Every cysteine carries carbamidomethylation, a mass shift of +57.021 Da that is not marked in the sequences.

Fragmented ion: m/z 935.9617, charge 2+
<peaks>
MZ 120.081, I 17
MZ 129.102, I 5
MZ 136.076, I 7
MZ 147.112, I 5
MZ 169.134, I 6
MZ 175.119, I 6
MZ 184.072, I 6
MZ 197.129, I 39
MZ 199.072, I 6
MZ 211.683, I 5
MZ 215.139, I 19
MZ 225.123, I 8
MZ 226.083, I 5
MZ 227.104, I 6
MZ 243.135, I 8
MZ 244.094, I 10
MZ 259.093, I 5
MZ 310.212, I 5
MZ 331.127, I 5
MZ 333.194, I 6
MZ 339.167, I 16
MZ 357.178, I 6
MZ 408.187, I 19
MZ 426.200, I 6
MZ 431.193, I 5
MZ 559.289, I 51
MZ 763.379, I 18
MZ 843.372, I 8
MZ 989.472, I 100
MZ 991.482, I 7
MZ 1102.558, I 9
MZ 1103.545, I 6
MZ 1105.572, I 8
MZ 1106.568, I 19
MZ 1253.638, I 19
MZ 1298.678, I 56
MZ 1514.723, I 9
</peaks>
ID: ELNSEPVIPEGFPEWK (very strong, 99%)
PTMs: none
Error: -3.2 ppm
Bond coverage: 9 of 15
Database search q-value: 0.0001
Source protein: Non-haem dioxygenase N-terminal domain-containing protein (A0A3Q7IES1)
Residues: 140-155
Protein's organism: Solanum lycopersicum
Precursor neutral mass: 1869.909 Da
Residues whose order the peaks leave open: E1-L2, S4-E5, P6-V7, P9-E10, G11-F12, P13-E14
Assignments:
- 147.112: y1
- 333.194: y2
- 559.289: y4
- 763.379: y6
- 989.472: y8
- 1102.558: y9
- 1298.678: y11
- 243.135: b2
- 357.178: b3
- 129.102: y1-H2O
- 225.123: b2-H2O
- 339.167: b3-H2O
- 426.200: b4-H2O
- 215.139: a2
- 169.134: int PV-CO
- 197.129: int PV
- 227.104: int EP
- 310.212: int PVI
- 331.127: int NSE
- 431.193: int PEGF
- 120.081: imm F

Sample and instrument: The sample derives from Solanum lycopersicum. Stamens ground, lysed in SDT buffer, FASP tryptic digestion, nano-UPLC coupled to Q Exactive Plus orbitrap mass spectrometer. Sample details: strain: Micro-Tom; material: stamens from 10 mm floral buds. Protease for the digest: trypsin.